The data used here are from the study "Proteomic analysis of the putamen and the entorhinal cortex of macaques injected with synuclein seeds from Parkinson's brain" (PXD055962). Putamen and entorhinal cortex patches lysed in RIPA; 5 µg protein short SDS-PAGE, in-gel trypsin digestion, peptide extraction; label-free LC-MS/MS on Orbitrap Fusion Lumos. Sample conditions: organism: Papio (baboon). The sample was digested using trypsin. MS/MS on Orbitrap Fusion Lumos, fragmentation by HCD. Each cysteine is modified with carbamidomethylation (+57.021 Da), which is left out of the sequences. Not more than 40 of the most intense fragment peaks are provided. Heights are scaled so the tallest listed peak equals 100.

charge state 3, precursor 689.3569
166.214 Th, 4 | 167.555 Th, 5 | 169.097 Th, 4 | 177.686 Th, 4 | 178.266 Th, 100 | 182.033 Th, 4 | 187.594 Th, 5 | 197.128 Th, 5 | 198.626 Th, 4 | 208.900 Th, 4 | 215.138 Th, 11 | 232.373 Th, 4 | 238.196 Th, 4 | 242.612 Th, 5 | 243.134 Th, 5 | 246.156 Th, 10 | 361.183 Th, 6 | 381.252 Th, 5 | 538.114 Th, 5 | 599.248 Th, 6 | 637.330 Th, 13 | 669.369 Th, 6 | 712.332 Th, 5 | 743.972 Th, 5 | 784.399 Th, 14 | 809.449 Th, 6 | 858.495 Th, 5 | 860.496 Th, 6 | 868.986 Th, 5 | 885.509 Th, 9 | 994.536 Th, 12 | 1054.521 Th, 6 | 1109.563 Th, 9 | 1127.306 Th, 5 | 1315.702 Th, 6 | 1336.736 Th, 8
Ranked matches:
* EGFDPAIVKDPLFYLDAR (0.90)
Modified residues: none | Molecular formula: C97H144N22O28 | Precursor mass error: -1.5 ppm | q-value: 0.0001 | Protein match: Arachidonate--CoA ligase (SLC27A4, A0A096P0L2)
Fragment ions:
246.156 y_2
361.183 y_3
381.252 int. PAIV
599.248 b_6-H2O
637.330 y_5
712.332 b_7-H2O
784.399 y_6
809.449 y_14++
994.536 y_8
1054.521 b_10-H2O
1109.563 y_9
1336.736 y_11